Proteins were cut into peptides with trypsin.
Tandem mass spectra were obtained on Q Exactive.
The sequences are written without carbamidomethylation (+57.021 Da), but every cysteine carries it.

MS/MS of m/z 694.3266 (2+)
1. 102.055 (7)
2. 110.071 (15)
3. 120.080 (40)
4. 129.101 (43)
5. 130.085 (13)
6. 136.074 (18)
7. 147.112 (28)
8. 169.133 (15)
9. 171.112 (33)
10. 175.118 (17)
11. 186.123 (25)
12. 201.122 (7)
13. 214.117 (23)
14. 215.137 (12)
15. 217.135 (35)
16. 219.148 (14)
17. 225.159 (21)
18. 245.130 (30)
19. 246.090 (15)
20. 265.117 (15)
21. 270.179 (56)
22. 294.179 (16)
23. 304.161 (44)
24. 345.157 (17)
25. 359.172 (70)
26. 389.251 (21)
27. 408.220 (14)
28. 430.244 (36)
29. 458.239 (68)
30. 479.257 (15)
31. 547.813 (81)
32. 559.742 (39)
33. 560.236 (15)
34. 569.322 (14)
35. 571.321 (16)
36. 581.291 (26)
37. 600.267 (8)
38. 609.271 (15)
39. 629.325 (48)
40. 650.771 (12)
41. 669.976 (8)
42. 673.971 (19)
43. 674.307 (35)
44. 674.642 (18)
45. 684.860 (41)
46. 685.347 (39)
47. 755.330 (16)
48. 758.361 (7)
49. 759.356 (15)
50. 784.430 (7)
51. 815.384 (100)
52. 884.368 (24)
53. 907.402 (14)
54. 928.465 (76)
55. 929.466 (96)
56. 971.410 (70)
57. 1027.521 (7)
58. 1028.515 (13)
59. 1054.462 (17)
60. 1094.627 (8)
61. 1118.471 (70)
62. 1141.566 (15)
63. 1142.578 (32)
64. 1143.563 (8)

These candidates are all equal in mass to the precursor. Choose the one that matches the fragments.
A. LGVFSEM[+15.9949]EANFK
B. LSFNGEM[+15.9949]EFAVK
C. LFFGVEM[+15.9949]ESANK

It's A: LGVFSEM[+15.9949]EANFK. The b and y ions that match come to 12 for A, 2 for B and 2 for C.

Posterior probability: 99%
Marked peaks:
m/z 147.112: y_1+
m/z 294.179: y_2+
m/z 408.220: y_3+
m/z 479.257: y_4+
m/z 755.330: y_6+
m/z 884.368: y_7+
m/z 971.410: y_8+
m/z 1118.471: y_9+
m/z 559.742: y_9++
m/z 609.271: y_10++
m/z 171.112: b_2+
m/z 270.179: b_3+
m/z 129.101: y_1-H2O+
m/z 130.085: y_1-NH3+
m/z 907.402: y_8-CH4SO+
m/z 600.267: y_10-H2O++
m/z 304.161: internal GVF
m/z 102.055: immonium E
m/z 120.080: immonium F